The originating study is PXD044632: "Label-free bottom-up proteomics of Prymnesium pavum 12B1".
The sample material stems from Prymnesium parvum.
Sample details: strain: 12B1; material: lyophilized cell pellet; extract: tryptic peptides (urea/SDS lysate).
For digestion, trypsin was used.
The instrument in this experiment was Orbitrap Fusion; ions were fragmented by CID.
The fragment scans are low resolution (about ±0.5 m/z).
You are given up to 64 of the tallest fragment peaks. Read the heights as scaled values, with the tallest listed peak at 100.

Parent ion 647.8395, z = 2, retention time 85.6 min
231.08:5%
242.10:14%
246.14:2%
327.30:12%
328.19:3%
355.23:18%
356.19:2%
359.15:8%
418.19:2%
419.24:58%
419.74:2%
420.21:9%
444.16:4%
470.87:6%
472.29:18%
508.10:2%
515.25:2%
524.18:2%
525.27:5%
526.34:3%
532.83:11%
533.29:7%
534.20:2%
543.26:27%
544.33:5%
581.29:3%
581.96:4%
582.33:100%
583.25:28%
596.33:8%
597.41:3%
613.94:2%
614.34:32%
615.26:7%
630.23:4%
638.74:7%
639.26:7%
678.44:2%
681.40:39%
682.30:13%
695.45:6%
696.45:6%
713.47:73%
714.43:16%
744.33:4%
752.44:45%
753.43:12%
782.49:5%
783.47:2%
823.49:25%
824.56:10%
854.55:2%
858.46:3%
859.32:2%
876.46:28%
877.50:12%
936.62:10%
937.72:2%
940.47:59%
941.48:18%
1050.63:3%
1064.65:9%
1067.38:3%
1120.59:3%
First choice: TEQLAAVYPFR (99%)
Theoretical neutral mass: 1293.6717 Da | Explained intensity: 74% | From protein: V-type proton ATPase subunit C (AB1Y20_008614, A0AB34ITP9) | Residues: 27-37 | Taxon: Prymnesium parvum | Stretches of unproven order: T1-E2, P9-F10
Matched peaks:
  231.08 b2
  359.15 b3
  419.24 y3
  472.29 b4
  525.27 b5-H2O
  532.83 y9^2+
  543.26 b5
  544.33 b5 isotope
  582.33 y4
  583.25 y4 isotope
  596.33 b6-H2O
  614.34 b6
  615.26 b6 isotope
  681.40 y5
  682.30 y5 isotope
  695.45 b7-H2O
  696.45 b7-NH3
  713.47 b7
  714.43 b7 isotope
  752.44 y6
  753.43 y6 isotope
  823.49 y7
  824.56 y7 isotope
  858.46 b8-H2O
  876.46 b8
  877.50 b8 isotope
  936.62 y8
  937.72 y8 isotope
  1064.65 y9
  1120.59 b10